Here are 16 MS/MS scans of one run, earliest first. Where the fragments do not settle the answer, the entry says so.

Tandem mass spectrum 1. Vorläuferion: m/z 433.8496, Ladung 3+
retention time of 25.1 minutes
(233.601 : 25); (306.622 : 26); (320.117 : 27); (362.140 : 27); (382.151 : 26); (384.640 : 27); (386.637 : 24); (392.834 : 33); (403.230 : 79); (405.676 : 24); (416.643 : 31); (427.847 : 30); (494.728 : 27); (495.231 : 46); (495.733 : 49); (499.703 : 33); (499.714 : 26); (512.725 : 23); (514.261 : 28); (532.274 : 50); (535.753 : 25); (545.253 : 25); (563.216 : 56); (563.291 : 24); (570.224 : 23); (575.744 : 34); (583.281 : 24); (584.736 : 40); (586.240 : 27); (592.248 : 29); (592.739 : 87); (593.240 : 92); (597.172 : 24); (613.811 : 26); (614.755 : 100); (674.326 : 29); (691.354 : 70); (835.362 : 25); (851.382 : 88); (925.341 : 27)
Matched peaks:
mz,ion
403.230,y3
427.847,prec-H2O(3+)
512.725,y8-H2O(2+)
514.261,y4-H2O
532.274,y4
586.240,y9(2+)
614.755,y10(2+)
Interpretation: AGELTEEEVER plus a calcium ion in place of two protons (+37.947 Da), site not determined
Estimated probability: 40%
Other contenders: none found
Measured neutral mass: 1298.527 Da

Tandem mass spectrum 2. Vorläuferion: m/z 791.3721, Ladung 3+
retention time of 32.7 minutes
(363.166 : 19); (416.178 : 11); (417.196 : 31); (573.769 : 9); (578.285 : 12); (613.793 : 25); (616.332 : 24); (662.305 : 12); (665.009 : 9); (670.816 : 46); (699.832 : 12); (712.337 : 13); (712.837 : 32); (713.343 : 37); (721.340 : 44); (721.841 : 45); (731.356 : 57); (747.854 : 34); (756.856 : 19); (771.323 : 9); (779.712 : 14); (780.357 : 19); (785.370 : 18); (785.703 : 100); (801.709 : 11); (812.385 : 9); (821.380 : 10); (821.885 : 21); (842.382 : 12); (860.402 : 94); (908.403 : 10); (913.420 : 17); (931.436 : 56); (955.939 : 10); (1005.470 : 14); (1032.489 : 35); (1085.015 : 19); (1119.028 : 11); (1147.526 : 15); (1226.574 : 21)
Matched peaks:
mz,ion
363.166,b4
416.178,internal NTAE
417.196,y4
573.769,y11(2+)
613.793,b12(2+)
616.332,y6
662.305,b13-NH3(2+)
670.816,b13(2+)
712.337,b14-H2O(2+)
713.343,y7-H2O
721.340,b14(2+)
721.841,b14(2+) iso1
731.356,y7
747.854,b15-H2O(2+)
756.856,b15(2+)
785.370,prec-H2O(3+)
785.703,prec-NH3(3+)
821.380,b16(2+)
842.382,y16(2+)
860.402,y8
913.420,y9-H2O
931.436,y9
955.939,y18(2+)
1005.470,y19(2+)
1032.489,y10
1226.574,b12
Interpretation: FGGTVVQHEEAANTAEDAKPT(+27.99)AT
Estimated probability: 45%
Other contenders: FGGTVVQHEEAANTAEDAKPTAT(+27.99), probability 45%
Too few site-determining ions to place the modification firmly.
Measured neutral mass: 2371.094 Da

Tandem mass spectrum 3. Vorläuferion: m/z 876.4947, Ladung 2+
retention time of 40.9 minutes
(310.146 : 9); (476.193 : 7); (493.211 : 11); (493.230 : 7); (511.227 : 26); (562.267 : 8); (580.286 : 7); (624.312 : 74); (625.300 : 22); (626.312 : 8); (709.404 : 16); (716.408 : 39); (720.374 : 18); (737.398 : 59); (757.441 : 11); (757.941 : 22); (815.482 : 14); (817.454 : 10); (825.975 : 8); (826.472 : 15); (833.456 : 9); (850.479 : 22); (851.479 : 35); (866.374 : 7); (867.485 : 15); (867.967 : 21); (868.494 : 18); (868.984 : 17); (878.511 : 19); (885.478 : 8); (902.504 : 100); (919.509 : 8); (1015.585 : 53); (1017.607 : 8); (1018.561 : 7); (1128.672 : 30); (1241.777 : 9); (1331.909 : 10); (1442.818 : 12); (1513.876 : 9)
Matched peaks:
mz,ion
310.146,b3
493.211,b5-H2O
511.227,b5
624.312,b6
709.404,a7
716.408,y6
720.374,b7-NH3
737.398,b7
757.441,y14(2+)
815.482,y7
817.454,y15-NH3(2+)
825.975,y15(2+)
826.472,y15(2+) iso1
833.456,b8-NH3
850.479,b8
867.485,prec-H2O(2+)
867.967,prec-NH3(2+)
885.478,y8-NH3
902.504,y8
919.509,b9-H2O
1015.585,y9
1018.561,b10-H2O
1128.672,y10
1241.777,y11
1442.818,y13
1513.876,y14
Interpretation: THASNLLLSVNE(+14.02)VGKR
Estimated probability: 60%
Other contenders: THASNLLLSVNEVGK(+14.02)R, probability 20%
Too few site-determining ions to place the modification firmly.
Measured neutral mass: 1750.975 Da

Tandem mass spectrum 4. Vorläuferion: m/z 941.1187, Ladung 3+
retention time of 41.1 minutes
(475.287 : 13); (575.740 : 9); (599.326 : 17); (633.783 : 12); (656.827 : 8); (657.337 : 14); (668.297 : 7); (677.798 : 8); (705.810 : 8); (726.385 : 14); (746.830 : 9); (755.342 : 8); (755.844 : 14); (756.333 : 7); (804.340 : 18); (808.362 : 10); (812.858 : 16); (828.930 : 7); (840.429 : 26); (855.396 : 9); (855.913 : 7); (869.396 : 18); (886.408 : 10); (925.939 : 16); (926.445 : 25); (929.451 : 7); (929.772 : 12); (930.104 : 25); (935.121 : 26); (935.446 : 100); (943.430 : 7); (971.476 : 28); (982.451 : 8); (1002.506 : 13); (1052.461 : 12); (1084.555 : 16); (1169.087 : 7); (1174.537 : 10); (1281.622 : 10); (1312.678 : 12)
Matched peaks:
mz,ion
475.287,y4
575.740,b10-NH3(2+)
599.326,y10(2+)
633.783,b11(2+)
668.297,b12-H2O(2+)
705.810,b13(2+)
726.385,y6
746.830,b14-NH3(2+)
755.342,b14(2+)
755.844,b14(2+) iso1
804.340,b15-NH3(2+)
812.858,b15(2+)
840.429,y7
869.396,b16(2+)
925.939,b17(2+)
926.445,b17(2+) iso1
935.121,prec-H2O(3+)
935.446,prec-NH3(3+)
971.476,y8
982.451,b18-H2O(2+)
1002.506,y18(2+)
1052.461,b9
1084.555,y9
1312.678,y11
Interpretation: (+27.99)-QM(+15.99)NNSAKPHDVSGVDLLMNNHQSLK
Estimated probability: 25%
Other contenders: QM(+15.99)NNS(+27.99)AKPHDVSGVDLLMNNHQSLK, probability 10%
Too few site-determining ions to place the modification firmly.
Measured neutral mass: 2820.334 Da

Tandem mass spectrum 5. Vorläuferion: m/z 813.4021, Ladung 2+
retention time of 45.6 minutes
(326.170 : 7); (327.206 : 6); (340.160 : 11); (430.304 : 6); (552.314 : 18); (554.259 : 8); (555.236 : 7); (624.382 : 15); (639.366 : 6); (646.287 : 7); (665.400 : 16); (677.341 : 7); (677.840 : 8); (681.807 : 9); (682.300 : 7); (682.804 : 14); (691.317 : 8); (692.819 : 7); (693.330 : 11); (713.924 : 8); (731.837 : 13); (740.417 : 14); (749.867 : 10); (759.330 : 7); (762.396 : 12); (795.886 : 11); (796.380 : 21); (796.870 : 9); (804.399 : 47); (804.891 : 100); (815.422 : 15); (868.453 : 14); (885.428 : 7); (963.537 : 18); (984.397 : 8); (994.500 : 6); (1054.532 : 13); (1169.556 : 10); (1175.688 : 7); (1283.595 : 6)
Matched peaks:
mz,ion
326.170,b3-NH3
430.304,y4
554.259,b5-H2O
555.236,b5-NH3
624.382,y5
646.287,b10-H2O(2+)
681.807,b11-H2O(2+)
682.300,b11-NH3(2+)
692.819,y11(2+)
731.837,b12-NH3(2+)
804.399,prec-H2O(2+)
804.891,prec-NH3(2+)
868.453,y7
984.397,b8-H2O
1054.532,y8
1169.556,y9
1283.595,y10
Interpretation: QLTNDWEDH(+57.02)LAVK
Estimated probability: 70%
Other contenders: none found
Measured neutral mass: 1624.790 Da

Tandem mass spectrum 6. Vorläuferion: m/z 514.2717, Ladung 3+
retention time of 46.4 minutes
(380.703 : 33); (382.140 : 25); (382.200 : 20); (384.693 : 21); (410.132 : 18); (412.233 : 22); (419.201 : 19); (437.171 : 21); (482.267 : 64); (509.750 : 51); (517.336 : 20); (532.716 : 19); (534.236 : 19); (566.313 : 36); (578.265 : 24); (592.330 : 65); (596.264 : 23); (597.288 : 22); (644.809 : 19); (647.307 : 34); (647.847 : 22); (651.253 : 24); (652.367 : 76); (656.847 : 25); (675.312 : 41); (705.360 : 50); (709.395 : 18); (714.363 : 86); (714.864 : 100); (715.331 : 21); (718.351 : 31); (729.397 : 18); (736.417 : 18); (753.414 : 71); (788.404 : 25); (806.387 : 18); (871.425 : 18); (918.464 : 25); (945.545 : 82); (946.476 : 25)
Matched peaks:
mz,ion
382.140,internal DEH
482.267,y4
578.265,b5
592.330,y11(2+)
647.847,y12-H2O(2+)
652.367,y6
656.847,y12(2+)
675.312,b6
705.360,y13-H2O(2+)
714.363,y13(2+)
714.864,y13(2+) iso1
753.414,y7
788.404,b7
871.425,b8-H2O
945.545,y9-H2O
946.476,b9
Interpretation: LDEHT(-18.01)PLTGLYTAK
Estimated probability: 20%
Other contenders: LDEHTPLT(-18.01)GLYTAK, probability 5%
Too few site-determining ions to place the modification firmly.
Measured neutral mass: 1539.793 Da

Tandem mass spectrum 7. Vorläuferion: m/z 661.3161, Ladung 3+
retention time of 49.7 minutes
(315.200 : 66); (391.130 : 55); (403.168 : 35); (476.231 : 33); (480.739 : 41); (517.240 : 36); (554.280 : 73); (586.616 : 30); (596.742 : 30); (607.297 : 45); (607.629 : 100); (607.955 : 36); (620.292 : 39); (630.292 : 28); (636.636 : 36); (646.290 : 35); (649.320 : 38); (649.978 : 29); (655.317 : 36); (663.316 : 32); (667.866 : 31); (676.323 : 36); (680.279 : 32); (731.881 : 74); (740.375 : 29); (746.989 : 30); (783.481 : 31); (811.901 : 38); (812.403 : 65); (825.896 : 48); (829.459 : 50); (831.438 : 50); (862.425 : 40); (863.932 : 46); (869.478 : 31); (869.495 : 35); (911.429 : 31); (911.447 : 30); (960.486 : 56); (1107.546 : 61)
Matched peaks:
mz,ion
315.200,y3
391.130,internal TC(+57.02)E
480.739,y8(2+)
517.240,internal D(+14.02)C(+57.02)KV
554.280,y9(2+)
655.317,prec-H2O(3+)
731.881,y12(2+)
811.901,y13(2+)
812.403,y13(2+) iso1
831.438,y7
862.425,y14(2+)
960.486,y8
1107.546,y9
Interpretation: GSNTC(+57.02)ELLFED(+14.02)C(+57.02)KVPAK
Estimated probability: 30%
Other contenders: GSNTC(+57.02)ELLFEDC(+57.02)K(+14.02)VPAK, probability 5%
Too few site-determining ions to place the modification firmly.
Measured neutral mass: 1980.926 Da

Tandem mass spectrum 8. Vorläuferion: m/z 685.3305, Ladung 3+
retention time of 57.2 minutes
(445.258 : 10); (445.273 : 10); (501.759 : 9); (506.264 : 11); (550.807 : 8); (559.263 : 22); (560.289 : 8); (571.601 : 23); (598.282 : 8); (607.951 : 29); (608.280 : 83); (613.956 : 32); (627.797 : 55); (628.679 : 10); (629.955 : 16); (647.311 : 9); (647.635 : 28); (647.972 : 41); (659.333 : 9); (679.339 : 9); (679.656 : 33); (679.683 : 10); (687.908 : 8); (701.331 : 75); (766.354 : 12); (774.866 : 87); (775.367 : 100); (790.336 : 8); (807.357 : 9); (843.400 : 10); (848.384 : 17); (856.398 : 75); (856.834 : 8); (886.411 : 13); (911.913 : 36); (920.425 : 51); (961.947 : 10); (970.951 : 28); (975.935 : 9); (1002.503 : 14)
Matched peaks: nothing assigned
Interpretation: unidentified
Measured neutral mass: 2052.970 Da

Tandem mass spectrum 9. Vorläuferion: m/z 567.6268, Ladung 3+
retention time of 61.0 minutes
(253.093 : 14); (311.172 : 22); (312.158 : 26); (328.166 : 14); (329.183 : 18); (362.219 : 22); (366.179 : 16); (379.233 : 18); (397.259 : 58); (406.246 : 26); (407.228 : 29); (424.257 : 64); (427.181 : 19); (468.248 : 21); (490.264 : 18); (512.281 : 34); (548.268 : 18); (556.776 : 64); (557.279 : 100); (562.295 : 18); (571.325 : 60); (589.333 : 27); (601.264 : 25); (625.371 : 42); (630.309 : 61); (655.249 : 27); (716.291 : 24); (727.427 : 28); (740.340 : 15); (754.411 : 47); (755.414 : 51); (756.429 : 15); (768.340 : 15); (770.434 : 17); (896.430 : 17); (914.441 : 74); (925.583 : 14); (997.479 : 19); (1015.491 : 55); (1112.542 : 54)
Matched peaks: nothing assigned
Interpretation: unassigned
Measured neutral mass: 1699.859 Da

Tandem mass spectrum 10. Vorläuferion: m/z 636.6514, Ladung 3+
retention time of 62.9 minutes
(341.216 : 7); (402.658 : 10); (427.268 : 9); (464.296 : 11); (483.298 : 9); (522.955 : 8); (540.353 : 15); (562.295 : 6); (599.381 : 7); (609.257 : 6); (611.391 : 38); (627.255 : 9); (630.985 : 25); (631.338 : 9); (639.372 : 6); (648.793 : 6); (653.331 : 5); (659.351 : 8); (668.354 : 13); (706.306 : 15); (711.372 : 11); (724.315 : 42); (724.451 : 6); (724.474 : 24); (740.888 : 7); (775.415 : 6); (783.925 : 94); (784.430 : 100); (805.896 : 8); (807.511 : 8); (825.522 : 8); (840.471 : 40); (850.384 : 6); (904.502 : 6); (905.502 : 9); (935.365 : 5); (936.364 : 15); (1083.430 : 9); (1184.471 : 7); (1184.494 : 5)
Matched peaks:
mz,ion
402.658,y7-NH3(2+)
427.268,b4
540.353,b5
609.257,y5-H2O
611.391,b6
630.985,prec-NH3(3+)
706.306,y6-H2O
724.315,y6
724.474,b7
807.511,b8-H2O
825.522,b8
936.364,y8
1083.430,y9
1184.471,y10
Interpretation: KQGLLALTFDN(-17.03)PSDYDK
Estimated probability: 75%
Other contenders: none found
Measured neutral mass: 1906.932 Da

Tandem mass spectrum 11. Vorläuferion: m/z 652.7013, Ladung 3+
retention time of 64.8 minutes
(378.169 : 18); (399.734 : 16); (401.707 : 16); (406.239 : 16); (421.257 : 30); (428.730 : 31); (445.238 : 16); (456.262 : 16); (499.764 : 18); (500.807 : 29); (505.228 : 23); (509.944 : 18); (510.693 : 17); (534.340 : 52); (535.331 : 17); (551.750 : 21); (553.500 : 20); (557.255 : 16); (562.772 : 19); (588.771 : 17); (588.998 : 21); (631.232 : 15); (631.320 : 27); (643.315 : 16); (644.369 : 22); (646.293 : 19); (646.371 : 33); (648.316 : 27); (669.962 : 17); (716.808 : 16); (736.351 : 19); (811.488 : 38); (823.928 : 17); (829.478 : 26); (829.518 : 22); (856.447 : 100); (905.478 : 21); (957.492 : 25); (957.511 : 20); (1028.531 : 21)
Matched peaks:
mz,ion
406.239,b8-H2O(2+)
421.257,b4
428.730,y7(2+)
534.340,b5
644.369,y5
811.488,b8-H2O
829.478,b8
856.447,y7
957.492,y8
1028.531,y9
Interpretation: IHGLLPPTVATPN(+0.98)LQVER
Estimated probability: 85%
Other contenders: none found
Mods: deamidation on N13
Molecular formula: C88H146N24O26
Share of listed intensity explained: 38%
Measured neutral mass: 1955.082 Da

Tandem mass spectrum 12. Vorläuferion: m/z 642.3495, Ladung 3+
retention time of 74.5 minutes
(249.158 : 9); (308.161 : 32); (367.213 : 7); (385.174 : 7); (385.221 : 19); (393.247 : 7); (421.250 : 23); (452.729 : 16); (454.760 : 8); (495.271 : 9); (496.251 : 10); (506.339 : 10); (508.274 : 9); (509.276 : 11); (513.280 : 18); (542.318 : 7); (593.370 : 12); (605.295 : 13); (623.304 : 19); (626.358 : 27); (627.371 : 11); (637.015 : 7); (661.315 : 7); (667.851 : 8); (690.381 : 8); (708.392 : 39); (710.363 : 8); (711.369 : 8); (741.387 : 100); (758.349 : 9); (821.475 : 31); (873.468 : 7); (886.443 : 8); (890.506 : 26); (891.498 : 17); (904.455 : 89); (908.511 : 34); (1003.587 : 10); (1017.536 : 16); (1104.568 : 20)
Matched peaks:
mz,ion
367.213,y3-H2O
385.221,y3
393.247,b4
452.729,y7(2+)
495.271,y4-H2O
496.251,y4-NH3
506.339,b5
509.276,y8(2+)
513.280,y4
593.370,b6
626.358,y5
690.381,b7-H2O
708.392,b7
710.363,y12(2+)
741.387,y6
821.475,b8
886.443,y7-H2O
890.506,b9-H2O
904.455,y7
908.511,b9
1003.587,b10-H2O
1017.536,y8
1104.568,y9
Interpretation: LS(-18.01)PLISDLSLYDIQHTK
Estimated probability: 80%
Other contenders: none found
Measured neutral mass: 1924.027 Da

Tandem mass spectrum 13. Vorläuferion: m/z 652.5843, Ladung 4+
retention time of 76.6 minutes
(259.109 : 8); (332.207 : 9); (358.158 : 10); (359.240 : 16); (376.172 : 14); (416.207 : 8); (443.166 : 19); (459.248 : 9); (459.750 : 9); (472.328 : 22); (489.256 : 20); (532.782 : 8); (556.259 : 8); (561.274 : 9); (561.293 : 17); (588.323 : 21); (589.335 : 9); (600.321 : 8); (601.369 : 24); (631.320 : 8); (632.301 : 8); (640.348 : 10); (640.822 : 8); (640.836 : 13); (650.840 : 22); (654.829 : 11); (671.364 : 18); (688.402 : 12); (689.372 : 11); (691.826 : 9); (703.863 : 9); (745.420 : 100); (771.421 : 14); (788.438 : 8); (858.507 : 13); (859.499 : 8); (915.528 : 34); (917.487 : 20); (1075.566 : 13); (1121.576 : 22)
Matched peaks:
mz,ion
358.158,b3-H2O
359.240,y3
376.172,b3
459.248,b8(2+)
459.750,b8(2+) iso1
472.328,y4
489.256,b4
532.782,b9(2+)
556.259,internal PQC(+71.04)GV
561.293,b10(2+)
588.323,b5
601.369,y5
650.840,y12(2+)
671.364,b6-H2O
688.402,y6
689.372,b6
745.420,y7
788.438,b7
917.487,b8
1075.566,y10
1121.576,b10
Interpretation: THHLVTVEFGWPQC(+71.04)GVGSEIIAR
Estimated probability: 60%
Other contenders: none found
Measured neutral mass: 2606.308 Da

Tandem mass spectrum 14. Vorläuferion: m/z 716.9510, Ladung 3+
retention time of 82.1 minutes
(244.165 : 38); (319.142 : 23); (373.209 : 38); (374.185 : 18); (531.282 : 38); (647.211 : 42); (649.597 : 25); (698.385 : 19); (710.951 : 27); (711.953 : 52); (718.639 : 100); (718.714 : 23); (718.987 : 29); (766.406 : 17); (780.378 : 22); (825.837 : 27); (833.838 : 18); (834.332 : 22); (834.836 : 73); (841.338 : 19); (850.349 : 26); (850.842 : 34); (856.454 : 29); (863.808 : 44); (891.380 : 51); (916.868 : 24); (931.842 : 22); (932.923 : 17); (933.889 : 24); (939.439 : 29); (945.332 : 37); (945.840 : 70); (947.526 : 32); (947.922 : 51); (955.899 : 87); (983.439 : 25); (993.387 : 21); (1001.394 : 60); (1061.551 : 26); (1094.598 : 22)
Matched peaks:
mz,ion
319.142,b3
698.385,y5
710.951,prec-H2O(3+)
841.338,y15-H2O(2+)
850.349,y15(2+)
856.454,y7
1001.394,y18(2+)
Interpretation: FGNMGC(+57.02)DGGLMDSAFQYIK with a calcium ion in place of two protons (+37.947 Da) (unlocalised)
Estimated probability: 40%
Other contenders: none found
Measured neutral mass: 2147.831 Da

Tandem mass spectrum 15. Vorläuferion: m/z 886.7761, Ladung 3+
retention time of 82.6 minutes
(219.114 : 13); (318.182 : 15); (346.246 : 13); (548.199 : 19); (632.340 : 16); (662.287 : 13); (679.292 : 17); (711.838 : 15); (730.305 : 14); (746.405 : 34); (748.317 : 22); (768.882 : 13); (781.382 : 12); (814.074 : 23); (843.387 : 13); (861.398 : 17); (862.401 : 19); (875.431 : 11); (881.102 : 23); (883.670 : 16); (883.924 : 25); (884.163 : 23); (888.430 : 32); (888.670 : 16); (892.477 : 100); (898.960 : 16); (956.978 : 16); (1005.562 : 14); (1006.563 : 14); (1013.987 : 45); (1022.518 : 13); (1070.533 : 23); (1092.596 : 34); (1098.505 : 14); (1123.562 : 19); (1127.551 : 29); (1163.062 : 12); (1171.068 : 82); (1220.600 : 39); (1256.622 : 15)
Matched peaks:
mz,ion
219.114,b2
318.182,b3
711.838,b12(2+)
814.074,y21(3+)
862.401,b8
881.102,prec-NH3(3+)
898.960,y15(2+)
1070.533,y18(2+)
1123.562,y10
1127.551,y19(2+)
1171.068,y20(2+)
1220.600,y21(2+)
1256.622,b22(2+)
Interpretation: FAVSNAE(+14.02)EFRQELSEFGVDDVKK
Estimated probability: 15%
Other contenders: FAVSNAEE(+14.02)FRQELSEFGVDDVKK, probability 15%
Too few site-determining ions to place the modification firmly.
Measured neutral mass: 2657.306 Da

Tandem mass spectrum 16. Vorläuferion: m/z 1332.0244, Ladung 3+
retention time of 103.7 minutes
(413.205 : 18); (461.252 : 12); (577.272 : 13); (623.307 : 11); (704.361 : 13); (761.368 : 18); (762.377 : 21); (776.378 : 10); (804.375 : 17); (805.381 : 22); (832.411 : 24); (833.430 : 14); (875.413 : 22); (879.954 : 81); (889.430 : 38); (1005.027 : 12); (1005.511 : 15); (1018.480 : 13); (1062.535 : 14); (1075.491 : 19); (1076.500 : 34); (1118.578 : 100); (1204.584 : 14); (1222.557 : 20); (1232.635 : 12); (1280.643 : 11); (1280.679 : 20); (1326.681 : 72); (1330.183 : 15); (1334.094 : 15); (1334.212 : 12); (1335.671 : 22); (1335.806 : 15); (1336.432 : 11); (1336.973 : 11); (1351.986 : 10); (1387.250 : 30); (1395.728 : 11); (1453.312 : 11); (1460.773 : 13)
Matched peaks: nothing assigned
Interpretation: none found
Measured neutral mass: 3993.051 Da

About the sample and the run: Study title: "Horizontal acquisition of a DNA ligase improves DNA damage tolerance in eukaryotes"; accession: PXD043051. Sample: Adineta vaga. The enzyme used for digestion was trypsin. Recorded on timsTOF Pro.